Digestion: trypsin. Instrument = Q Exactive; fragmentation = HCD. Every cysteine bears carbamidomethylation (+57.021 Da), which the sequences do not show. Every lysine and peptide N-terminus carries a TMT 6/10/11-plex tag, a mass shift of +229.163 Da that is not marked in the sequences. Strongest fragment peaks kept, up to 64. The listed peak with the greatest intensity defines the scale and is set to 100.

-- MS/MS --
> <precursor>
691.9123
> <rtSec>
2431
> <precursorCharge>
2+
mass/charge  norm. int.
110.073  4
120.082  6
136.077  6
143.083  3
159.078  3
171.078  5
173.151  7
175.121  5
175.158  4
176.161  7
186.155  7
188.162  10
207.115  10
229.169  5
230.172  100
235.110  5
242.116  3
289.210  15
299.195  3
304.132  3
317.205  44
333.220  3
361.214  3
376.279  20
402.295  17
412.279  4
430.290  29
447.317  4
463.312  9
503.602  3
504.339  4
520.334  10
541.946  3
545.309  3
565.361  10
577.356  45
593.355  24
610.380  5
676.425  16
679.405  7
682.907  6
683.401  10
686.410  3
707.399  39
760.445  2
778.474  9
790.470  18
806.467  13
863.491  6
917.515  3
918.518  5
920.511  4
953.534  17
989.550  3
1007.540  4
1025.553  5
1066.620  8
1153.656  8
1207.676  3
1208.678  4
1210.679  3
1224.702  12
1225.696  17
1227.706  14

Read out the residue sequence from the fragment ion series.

Precursor m/z = 691.9123, charge = 2+, neutral mass = 1381.810 Da.

With water plus a proton (19.018) as the starting point, the y ladder from the C-terminus reads:
y1 376.279: +357.261 = K(+229.16)
y2 463.312: +87.033 = S
y3 520.334: +57.022 = G
y4 577.356: +57.022 = G
y5 676.425: +99.069 = V
y6 790.470: +114.045 = N
y7 953.534: +163.064 = Y
y8 1066.620: +113.086 = L/I
From: last y ion; to: whole peptide (MH+); difference: 316.20 = S with the terminal +229.16

The b ladder begins at 1.007 (a proton) and is read from the N-terminus:
b1 317.205: +316.198 = S with the terminal +229.16
b2 430.290: +113.085 = L/I
b3 593.355: +163.065 = Y
b4 707.399: +114.044 = N
b5 806.467: +99.068 = V
b6 863.491: +57.024 = G
b7 920.511: +57.020 = G
b8 1007.540: +87.029 = S
Beyond the last b ion, up to the whole peptide (MH+, less water): 357.27 = K(+229.16)

Peptide matched to the spectrum: SLYNVGGSK, computed mass 1381.797 Da. The masses do not tell L from I, so that choice is not read from the ladders.

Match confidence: 99%
Fragment matches: y1 at 376.279, y2 at 463.312, y3 at 520.334, y4 at 577.356, y5 at 676.425, y6 at 790.470, y7 at 953.534, y8 at 1066.620, b1 at 317.205, b2 at 430.290, b3 at 593.355, b4 at 707.399, b5 at 806.467, b6 at 863.491, b7 at 920.511, b8 at 1007.540, b2-H2O at 412.279, a1 at 289.210, a2 at 402.295, a3 at 565.361, a4 at 679.405, a5 at 778.474, p-H2O²⁺ at 682.907, p-NH3²⁺ at 683.401, Y immonium at 136.077, tag ion at 230.172